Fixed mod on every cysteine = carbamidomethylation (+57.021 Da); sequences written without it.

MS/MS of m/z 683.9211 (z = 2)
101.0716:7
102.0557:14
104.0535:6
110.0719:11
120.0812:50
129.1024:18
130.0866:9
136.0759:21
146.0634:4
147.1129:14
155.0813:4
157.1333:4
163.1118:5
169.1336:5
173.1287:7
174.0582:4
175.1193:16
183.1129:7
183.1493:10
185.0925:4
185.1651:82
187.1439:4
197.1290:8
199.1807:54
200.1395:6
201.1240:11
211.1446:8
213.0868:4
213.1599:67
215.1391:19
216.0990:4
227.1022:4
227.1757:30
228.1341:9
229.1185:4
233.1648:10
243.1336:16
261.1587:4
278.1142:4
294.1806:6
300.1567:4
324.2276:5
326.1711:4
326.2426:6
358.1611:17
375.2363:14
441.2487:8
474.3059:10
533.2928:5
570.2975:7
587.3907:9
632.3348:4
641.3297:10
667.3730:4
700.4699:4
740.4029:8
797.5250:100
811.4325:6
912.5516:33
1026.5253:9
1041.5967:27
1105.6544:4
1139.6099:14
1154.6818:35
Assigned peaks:
175.1193,y1 +R
375.2363,y3 +SL
474.3059,y4 +V
587.3907,y5 +L
700.4699,y6 +L
797.5250,y7 +P
912.5516,y8 +D
1041.5967,y9 +E
1154.6818,y10 +L
213.1599,b2 +LV
326.2426,b3 +L
667.3730,b6 +EDP
185.1651,a2
173.1287,int SL-CO
183.1129,int SL-H2O
183.1493,int PL-CO
185.0925,int DP-CO
199.1807,int LL-CO
201.1240,int SL
211.1446,int PL
213.0868,int DP
215.1391,int LE-CO
227.1757,int LL
243.1336,int LE
324.2276,int PLL
326.1711,int DPL
358.1611,int LED
102.0557,imm E
Leading candidate: LVLEDPLLVSLR
Chance of being right: 0.99
Theoretical neutral mass: 1365.8232 Da
Precursor mass error: +3.3 ppm
Matched intensity: 67%
Cleavages seen: 9 of 11
Protein: Pleckstrin homology domain-containing family G member 4B (PLEKHG4B, Q96PX9)
Protein positions: 751-762
Species: Homo sapiens
Observed mass: 1365.828 Da
Order taken from the database: L1-V2, S10-L11

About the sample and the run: organism=Homo sapiens. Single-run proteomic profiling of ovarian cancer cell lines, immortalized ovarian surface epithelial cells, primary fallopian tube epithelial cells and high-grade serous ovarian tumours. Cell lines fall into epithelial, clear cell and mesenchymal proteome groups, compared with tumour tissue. Experimental condition: material: cell line; strain: COV318. enzyme=trypsin. The fragments were produced by HCD.